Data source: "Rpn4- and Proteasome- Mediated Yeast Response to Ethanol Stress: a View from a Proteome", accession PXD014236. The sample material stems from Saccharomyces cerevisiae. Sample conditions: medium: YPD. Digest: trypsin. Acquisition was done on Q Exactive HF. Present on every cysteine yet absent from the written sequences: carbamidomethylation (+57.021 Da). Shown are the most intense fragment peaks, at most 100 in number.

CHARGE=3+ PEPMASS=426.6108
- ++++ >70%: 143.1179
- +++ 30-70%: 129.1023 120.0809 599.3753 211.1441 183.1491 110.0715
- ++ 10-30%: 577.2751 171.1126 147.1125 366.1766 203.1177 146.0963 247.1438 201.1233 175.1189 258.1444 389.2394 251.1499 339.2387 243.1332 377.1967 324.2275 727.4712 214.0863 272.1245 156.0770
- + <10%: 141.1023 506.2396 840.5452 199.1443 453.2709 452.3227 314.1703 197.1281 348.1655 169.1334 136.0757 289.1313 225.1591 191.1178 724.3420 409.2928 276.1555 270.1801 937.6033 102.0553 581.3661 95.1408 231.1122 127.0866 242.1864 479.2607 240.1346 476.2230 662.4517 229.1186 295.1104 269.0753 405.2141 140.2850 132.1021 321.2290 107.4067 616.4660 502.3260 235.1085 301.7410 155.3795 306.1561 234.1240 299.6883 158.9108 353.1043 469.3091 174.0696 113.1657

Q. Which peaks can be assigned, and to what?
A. 147.1125 y1, 276.1555 y2, 389.2394 y3, 502.3260 y4, 599.3753 y5, 727.4712 y6, 840.5452 y7, 937.6033 y8, 469.3091 y8++, 171.1126 b2, 270.1801 b3, 129.1023 y1-H2O, 258.1444 y2-H2O, 581.3661 y5-H2O, 143.1179 a2, 242.1864 a3, 324.2275 internal-PLI, 339.2387 internal-PLK, 452.3227 internal-LKPL, 453.2709 internal-PLIE, 102.0553 imm(E)

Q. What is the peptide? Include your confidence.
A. GLVAPLKPLIEK (confident, 99%)

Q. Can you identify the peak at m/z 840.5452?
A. m/z 840.5452: y7, the last 7 residues (LKPLIEK), charge 1+.

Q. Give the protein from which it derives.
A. Aspartate-semialdehyde dehydrogenase (HOM2, P13663), residues 160 to 171.

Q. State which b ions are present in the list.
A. b2 and b3.

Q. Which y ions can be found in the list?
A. y1, y2, y3, y4, y5, y6, y7 and y8.